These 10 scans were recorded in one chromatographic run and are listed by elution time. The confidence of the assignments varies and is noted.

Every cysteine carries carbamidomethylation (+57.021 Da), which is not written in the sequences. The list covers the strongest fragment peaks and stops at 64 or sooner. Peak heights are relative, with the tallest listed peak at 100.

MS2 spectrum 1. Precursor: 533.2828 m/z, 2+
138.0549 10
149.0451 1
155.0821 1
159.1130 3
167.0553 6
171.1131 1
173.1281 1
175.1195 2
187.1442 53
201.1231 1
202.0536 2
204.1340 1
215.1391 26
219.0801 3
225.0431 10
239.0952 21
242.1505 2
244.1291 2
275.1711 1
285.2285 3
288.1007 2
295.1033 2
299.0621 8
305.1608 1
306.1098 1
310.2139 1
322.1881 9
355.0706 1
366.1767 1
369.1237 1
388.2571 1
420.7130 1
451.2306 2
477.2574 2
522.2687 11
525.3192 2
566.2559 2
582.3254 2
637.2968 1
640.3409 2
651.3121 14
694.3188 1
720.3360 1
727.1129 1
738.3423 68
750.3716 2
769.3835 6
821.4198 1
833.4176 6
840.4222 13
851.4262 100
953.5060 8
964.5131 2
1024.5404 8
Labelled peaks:
173.13  internal-LS-CO
175.12  y1+
187.14  a2+
201.12  internal-LS
215.14  b2+
305.16  y2-NH3+
310.21  b3-H2O+
322.19  y2+
451.23  y3+
522.27  y4+
651.31  y5+
720.34  y6-H2O+
738.34  y6+
833.42  y7-H2O+
851.43  y7+
964.51  y8+
Assignment: TLLSEAEFR
Conf.: 99%
Not ruled out: n/a
Formula: C47H76N12O16
Theoretical neutral mass: 1064.5502 Da
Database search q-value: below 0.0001
Order taken from the database: none

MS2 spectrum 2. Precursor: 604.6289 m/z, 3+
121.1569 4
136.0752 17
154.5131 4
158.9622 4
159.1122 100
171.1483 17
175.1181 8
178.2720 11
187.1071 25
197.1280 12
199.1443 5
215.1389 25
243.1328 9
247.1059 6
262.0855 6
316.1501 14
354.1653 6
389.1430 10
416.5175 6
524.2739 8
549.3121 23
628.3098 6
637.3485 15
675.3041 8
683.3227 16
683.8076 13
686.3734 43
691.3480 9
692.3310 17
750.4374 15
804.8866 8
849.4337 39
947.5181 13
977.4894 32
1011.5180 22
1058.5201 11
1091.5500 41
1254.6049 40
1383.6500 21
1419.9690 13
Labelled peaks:
136.08  immonium Y
159.11  a2+
175.12  y1+
187.11  b2+
215.14  internal-EI-CO
243.13  internal-EI
316.15  b3+
549.31  y4+
683.32  y10-H2O++
683.81  y10-NH3++
686.37  y5+
692.33  y10++
804.89  y12-NH3++
849.43  y6+
977.49  y7+
1091.55  y8+
1254.60  y9+
1383.65  y10+
Assignment: SVEIEYNQYHFQVR
Conf.: 99%
Not ruled out: n/a
Formula: C82H118N22O25
Theoretical neutral mass: 1810.8638 Da
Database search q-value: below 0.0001
Order taken from the database: S1-V2, F11-V13

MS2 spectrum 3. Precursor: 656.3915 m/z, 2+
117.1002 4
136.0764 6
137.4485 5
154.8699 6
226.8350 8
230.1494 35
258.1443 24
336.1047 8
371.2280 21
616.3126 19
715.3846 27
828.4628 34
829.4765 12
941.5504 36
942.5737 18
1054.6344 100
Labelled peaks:
230.15  a3+
258.14  b3+
1054.63  y9+
Assignment: GSLKSNLKIHSK
Conf.: 60%
Not ruled out: another sequence or form, probability 40%

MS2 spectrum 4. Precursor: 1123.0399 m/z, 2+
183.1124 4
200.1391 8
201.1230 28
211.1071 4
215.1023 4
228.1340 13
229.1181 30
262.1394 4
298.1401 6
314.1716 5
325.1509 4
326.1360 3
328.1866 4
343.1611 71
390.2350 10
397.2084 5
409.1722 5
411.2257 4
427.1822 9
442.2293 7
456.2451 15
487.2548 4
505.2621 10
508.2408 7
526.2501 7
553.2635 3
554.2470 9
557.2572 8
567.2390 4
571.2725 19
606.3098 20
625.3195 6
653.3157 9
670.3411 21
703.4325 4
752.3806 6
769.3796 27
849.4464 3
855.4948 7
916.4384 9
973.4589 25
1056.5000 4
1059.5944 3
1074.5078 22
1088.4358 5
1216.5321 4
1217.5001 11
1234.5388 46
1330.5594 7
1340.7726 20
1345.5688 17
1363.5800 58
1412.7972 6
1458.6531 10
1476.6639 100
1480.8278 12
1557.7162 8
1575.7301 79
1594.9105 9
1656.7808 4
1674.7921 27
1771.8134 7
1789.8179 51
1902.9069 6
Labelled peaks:
200.14  internal-LN-CO
201.12  a2+
211.11  b2-H2O+
215.10  internal-DV
228.13  internal-LN
229.12  b2+
262.14  y2+
314.17  internal-DVV
325.15  b3-H2O+
326.14  b3-NH3+
328.19  internal-IDV
343.16  b3+
390.24  y3+
442.23  internal-NIDV
456.25  b4+
487.25  y4-H2O+
505.26  y4+
508.24  internal-YTDK
553.26  b5-H2O+
554.25  b5-NH3+
571.27  b5+
606.31  y5+
653.32  b6-NH3+
670.34  b6+
752.38  b7-NH3+
769.38  y6+
916.44  y7+
973.46  y8+
1056.50  y9-H2O+
1074.51  y9+
1216.53  y10-H2O+
1217.50  y10-NH3+
1234.54  y10+
1345.57  y11-H2O+
1363.58  y11+
1458.65  y12-H2O+
1476.66  y12+
1557.72  y13-H2O+
1575.73  y13+
1656.78  y14-H2O+
1674.79  y14+
1771.81  y15-H2O+
1789.82  y15+
1902.91  y16+
Assignment: DLNIDVVLECTGFYTDKDK
Conf.: 99%
Not ruled out: n/a
Formula: C98H153N23O35S
Theoretical neutral mass: 2244.0620 Da
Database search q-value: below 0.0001
Order taken from the database: D1-L2, D18-K19

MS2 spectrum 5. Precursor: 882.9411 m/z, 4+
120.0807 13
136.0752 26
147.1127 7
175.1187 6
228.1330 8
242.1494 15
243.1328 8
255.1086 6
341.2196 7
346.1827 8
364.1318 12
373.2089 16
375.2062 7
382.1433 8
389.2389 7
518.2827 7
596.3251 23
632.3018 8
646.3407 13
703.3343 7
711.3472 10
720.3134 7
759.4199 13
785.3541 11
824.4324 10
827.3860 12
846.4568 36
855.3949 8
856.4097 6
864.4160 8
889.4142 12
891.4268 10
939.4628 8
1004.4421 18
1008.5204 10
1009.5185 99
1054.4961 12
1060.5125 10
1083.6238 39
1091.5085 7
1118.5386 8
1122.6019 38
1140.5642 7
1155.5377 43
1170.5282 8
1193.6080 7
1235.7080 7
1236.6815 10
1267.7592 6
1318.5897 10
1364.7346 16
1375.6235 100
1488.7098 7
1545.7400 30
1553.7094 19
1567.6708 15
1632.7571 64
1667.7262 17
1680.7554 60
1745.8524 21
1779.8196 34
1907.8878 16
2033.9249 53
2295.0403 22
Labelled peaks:
120.08  immonium F
136.08  immonium Y
147.11  y1+
389.24  y3+
518.28  y4+
646.34  y5+
759.42  y6+
846.46  y7+
855.39  b8+
1009.52  y8+
1122.60  y9+
1193.61  b11+
1364.73  y11+
1680.76  b15+
1779.82  b16+
1907.89  b17+
2033.92  b19-H2O+
Assignment: IPGFSESHPLQDEDQVQGSLEIIYSLQEELK
Conf.: 99%
Not ruled out: n/a
Formula: C156H242N38O55
Theoretical neutral mass: 3527.7308 Da
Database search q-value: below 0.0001
Order taken from the database: I1-H8, P9-Q11, D12-Q15, G18-L20, E21-I22, E29-L30

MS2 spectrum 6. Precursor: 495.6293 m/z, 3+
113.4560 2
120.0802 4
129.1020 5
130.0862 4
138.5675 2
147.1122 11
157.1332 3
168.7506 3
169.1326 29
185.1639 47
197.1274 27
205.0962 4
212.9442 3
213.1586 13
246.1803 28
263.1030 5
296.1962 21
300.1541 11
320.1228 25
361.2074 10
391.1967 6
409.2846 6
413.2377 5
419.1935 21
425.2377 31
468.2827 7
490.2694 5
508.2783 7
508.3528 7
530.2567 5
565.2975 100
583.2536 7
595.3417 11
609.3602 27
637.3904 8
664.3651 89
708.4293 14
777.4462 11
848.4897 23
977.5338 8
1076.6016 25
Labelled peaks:
120.08  immonium F
129.10  y1-H2O+
130.09  y1-NH3+
147.11  y1+
169.13  internal-PV-CO
185.16  a2+
197.13  internal-PV
205.10  internal-GF
213.16  b2+
246.18  y2+
263.10  internal-FD
296.20  internal-PVV
300.15  internal-VEA
320.12  internal-GFD
361.21  y3+
409.28  b4+
413.24  internal-VEAI
419.19  internal-VGFD
425.24  internal-PVVE
490.27  y4-H2O+
508.28  y4+
508.35  b5+
565.30  y5+
609.36  internal-PVVEAI
637.39  b6+
664.37  y6+
708.43  b7+
777.45  y7+
848.49  y8+
977.53  y9+
1076.60  y10+
Assignment: VLPVVEAIVGFDVK
Conf.: 99%
Not ruled out: n/a
Formula: C71H117N15O19
Theoretical neutral mass: 1483.8650 Da
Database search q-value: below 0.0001
Order taken from the database: V1-L2, P3-V4

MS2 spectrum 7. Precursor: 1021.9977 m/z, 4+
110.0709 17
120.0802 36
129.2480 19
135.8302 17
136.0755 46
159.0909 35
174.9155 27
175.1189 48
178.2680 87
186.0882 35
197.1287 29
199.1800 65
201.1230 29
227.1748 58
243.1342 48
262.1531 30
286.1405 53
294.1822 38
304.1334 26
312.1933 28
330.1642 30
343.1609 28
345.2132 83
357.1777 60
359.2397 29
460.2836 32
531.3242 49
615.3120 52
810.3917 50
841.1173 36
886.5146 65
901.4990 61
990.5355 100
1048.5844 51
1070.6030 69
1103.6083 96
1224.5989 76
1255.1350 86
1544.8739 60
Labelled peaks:
110.07  immonium H
120.08  immonium F
159.09  immonium W
175.12  y1+
186.09  b2+
343.16  internal-IND
359.24  y3+
460.28  y4+
531.32  y5+
901.50  y8+
1048.58  y9+
Assignment: GQLIINDIAQDFGGGGHPNASGVSVDSWDEFEQLATALR
Conf.: 60%
Not ruled out: another sequence or form, probability 40%

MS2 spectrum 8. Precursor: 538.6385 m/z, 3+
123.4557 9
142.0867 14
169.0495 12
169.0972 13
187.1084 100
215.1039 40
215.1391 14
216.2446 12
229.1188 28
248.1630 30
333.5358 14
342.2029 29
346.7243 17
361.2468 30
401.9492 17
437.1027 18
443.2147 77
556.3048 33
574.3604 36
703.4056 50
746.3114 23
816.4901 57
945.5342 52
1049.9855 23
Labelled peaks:
187.11  a2+
215.10  b2+
215.14  internal-IT
229.12  internal-ID
248.16  y2+
342.20  internal-IDI
361.25  y3+
443.21  b4+
556.30  b5+
574.36  y5+
703.41  y6+
816.49  y7+
945.53  y8+
Assignment: DVIDILELENVITK
Conf.: 99%
Not ruled out: n/a
Formula: C72H124N16O25
Theoretical neutral mass: 1612.8924 Da
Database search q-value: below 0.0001
Order taken from the database: D1-V2, I3-D4, N10-V11, T13-K14

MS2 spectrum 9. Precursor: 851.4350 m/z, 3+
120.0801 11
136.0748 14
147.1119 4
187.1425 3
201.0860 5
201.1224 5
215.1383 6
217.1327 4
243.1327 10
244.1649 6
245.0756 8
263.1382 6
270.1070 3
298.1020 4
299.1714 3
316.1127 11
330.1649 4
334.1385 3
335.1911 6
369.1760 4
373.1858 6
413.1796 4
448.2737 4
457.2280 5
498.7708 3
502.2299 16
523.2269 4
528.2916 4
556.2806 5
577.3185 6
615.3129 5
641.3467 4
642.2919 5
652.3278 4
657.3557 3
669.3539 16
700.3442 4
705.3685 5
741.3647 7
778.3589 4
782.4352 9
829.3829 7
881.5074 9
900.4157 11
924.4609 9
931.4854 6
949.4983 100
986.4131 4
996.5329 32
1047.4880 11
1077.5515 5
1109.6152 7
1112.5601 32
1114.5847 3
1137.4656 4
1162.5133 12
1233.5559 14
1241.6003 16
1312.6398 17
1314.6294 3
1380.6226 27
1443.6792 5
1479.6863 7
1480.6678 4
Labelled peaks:
120.08  immonium F
136.07  immonium Y
147.11  y1+
201.09  internal-AE
201.12  internal-IS
215.14  a2+
243.13  b2+
299.17  internal-NAL
330.16  internal-EIS
335.19  y3+
373.19  internal-PFQ
448.27  y4+
502.23  internal-PFQE
577.32  y5+
615.31  internal-PFQEI
652.33  b6-NH3+
669.35  b6+
705.37  y6+
782.44  b7+
881.51  b8+
931.49  y8-H2O+
949.50  y8+
996.53  b9+
1109.62  b10+
1112.56  y9+
1241.60  y10+
1312.64  y11+
1443.68  y12+
Assignment: IEIQNALVDLMAEYPFQEISTK
Conf.: 99%
Not ruled out: n/a
Formula: C115H182N26O37S
Theoretical neutral mass: 2551.2880 Da
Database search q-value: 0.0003
Order taken from the database: I1-E2, I3-A6, P15-F16, S20-T21

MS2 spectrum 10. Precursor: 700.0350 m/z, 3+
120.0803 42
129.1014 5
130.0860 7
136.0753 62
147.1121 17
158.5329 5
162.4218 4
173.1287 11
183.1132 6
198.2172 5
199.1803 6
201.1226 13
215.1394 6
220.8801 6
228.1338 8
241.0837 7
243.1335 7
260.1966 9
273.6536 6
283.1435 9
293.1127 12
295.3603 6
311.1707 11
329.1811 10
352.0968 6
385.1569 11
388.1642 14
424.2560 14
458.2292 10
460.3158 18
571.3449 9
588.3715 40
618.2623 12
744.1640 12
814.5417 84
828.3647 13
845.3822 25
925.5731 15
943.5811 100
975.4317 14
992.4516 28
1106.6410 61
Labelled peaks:
120.08  immonium F
129.10  y1-H2O+
130.09  y1-NH3+
136.08  immonium Y
147.11  y1+
173.13  a2+
183.11  b2-H2O+
201.12  b2+
215.14  internal-EL-CO
228.13  internal-LN
243.13  internal-EL
260.20  y2+
293.11  internal-YE
311.17  b3-H2O+
329.18  b3+
388.16  internal-CLN
458.23  b4+
460.32  y4+
571.34  y5-NH3+
588.37  y5+
618.26  b5+
814.54  y7+
828.36  b7-NH3+
845.38  b7+
925.57  y8-H2O+
943.58  y8+
975.43  b8-NH3+
992.45  b8+
1106.64  y9+
Assignment: VTQECLNFYELIQSLIK
Conf.: 99%
Not ruled out: n/a
Formula: C95H152N22O29S
Theoretical neutral mass: 2097.0816 Da
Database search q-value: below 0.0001
Order taken from the database: V1-T2, L6-N7, S14-L15

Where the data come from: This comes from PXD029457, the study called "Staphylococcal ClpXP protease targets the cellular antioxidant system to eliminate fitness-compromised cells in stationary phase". Source species: Staphylococcus aureus. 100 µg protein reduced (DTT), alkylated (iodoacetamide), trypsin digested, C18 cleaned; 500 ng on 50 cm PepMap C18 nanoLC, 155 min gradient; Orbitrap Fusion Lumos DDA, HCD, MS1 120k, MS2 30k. The proteins underwent trypsin digestion. MS used: Orbitrap Fusion Lumos.